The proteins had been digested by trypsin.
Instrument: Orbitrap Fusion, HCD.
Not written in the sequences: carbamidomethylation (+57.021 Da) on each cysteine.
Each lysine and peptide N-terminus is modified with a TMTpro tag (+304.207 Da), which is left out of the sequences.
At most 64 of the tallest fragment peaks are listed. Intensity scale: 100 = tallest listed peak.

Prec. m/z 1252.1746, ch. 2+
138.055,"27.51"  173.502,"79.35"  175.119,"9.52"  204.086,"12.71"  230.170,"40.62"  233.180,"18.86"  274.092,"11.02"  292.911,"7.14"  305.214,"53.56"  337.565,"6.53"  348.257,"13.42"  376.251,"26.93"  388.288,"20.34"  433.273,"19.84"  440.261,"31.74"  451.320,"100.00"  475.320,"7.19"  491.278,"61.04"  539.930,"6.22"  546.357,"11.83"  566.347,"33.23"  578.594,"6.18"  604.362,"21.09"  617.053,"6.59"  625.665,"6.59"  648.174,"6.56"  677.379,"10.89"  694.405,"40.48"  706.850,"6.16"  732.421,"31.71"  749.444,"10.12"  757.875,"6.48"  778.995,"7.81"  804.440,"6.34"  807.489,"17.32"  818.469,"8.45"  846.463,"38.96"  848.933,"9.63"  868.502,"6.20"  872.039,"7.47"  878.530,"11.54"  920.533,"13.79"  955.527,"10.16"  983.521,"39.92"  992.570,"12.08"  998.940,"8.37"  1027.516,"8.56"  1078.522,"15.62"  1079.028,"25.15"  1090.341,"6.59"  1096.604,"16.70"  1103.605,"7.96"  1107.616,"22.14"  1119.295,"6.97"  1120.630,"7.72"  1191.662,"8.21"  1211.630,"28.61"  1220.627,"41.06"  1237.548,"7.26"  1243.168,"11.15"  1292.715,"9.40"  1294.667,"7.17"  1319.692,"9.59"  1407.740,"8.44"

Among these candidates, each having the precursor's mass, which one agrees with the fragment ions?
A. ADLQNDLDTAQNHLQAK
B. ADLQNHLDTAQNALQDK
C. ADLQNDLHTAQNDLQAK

B, that is, ADLQNHLDTAQNALQDK.

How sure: 0.99
Peak labels:
m/z 305.214: cleaved tag
m/z 348.257: a1
m/z 376.251: b1
m/z 451.320: y1
m/z 491.278: b2
m/z 566.347: y2
m/z 604.362: b3
m/z 677.379: y3-NH3
m/z 694.405: y3
m/z 732.421: b4
m/z 807.489: y4
m/z 818.469: a5
m/z 846.463: b5
m/z 848.933: b13(2+)
m/z 878.530: y5
m/z 955.527: a6
m/z 983.521: b6
m/z 992.570: y6
m/z 1096.604: b7
m/z 1103.605: y7-NH3
m/z 1120.630: y7
m/z 1191.662: y8
m/z 1211.630: b8
m/z 1243.168: precursor-H2O(2+)
m/z 1292.715: y9
m/z 1294.667: b9-H2O
m/z 1407.740: y10